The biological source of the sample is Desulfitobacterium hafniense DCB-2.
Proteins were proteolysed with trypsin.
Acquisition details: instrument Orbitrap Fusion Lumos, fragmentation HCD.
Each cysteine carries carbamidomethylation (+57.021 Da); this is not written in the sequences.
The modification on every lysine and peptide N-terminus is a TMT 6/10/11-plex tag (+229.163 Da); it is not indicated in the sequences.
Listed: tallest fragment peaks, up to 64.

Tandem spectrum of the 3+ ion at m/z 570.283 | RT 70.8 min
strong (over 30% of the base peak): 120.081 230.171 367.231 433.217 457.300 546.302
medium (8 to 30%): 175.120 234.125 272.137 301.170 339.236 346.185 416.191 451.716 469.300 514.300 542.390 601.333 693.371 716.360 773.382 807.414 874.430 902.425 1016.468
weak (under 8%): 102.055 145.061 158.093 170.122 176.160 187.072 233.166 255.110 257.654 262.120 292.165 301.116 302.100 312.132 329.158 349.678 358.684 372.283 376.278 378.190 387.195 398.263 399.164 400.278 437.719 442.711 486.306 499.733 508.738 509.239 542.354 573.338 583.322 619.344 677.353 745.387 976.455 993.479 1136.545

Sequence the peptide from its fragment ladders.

From precursor m/z 570.283 and charge 3+, the neutral mass comes to 1707.827 Da.

y ions, from the C-terminus, starting at water plus a proton (19.018):
y1 175.120: +156.102 = R
y3 346.185: +171.065 = possibly G + N (order not shown)
y4 433.217: +87.032 = S
y5 546.302: +113.085 = L/I
y6 693.371: +147.069 = F
y7 807.414: +114.043 = N
y? 993.479: +186.065 = possibly W, or A + D, or E + G (order not shown)
Remainder from the last y ion to MH+: 715.36 = a gap that this step does not resolve

Series: b; read from: N-terminus; start: a proton (1.007):
b1 367.231: +366.224 = H with the terminal +229.16
b2 514.300: +147.069 = F
b3 601.333: +87.033 = S
b4 716.360: +115.027 = possibly D
b5 773.382: +57.022 = G
b6 902.425: +129.043 = E
b7 1016.468: +114.043 = N

These steps get as far as HFS<gap 115.027>GENFLS<gap 171.065>R, leaving the gaps open. I and L are not distinguished.

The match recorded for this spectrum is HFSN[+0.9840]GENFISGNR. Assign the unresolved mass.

115.027 = N[+0.9840] (calculated 115.027)
171.065 = GN (calculated 171.064)
Calculated mass 1707.817 Da; observed 1707.827 Da.

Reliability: high, 99%
Explained peaks: 102.055 = Imm-E; 120.081 = Imm-F; 145.061 = SG internal; 158.093 = y1-17; 175.120 = y1; 187.072 = GE internal; 230.171 = cleaved tag; 234.125 = NF-28 internal; 257.654 = b2^2; 262.120 = NF internal; 272.137 = y2-17; 292.165 = b3-18^2; 301.116 = GEN internal; 301.170 = b3^2; 302.100 = N[+0.9840]GE internal; 329.158 = y3-17; 339.236 = a1; 346.185 = y3; 349.678 = b4-18^2; 358.684 = b4^2; 367.231 = b1; 378.190 = b5-18^2; 387.195 = b5^2; 416.191 = y4-17; 433.217 = y4; 442.711 = b6-18^2; 451.716 = b6^2; 486.306 = a2; 499.733 = b7-18^2; 508.738 = b7^2; 509.239 = b7^2+i; 514.300 = b2; 546.302 = y5; 573.338 = a3; 583.322 = b3-18; 601.333 = b3; 693.371 = y6; 716.360 = b4; 745.387 = a5; 773.382 = b5; 807.414 = y7; 874.430 = a6; 902.425 = b6; 976.455 = y9-17; 993.479 = y9; 1016.468 = b7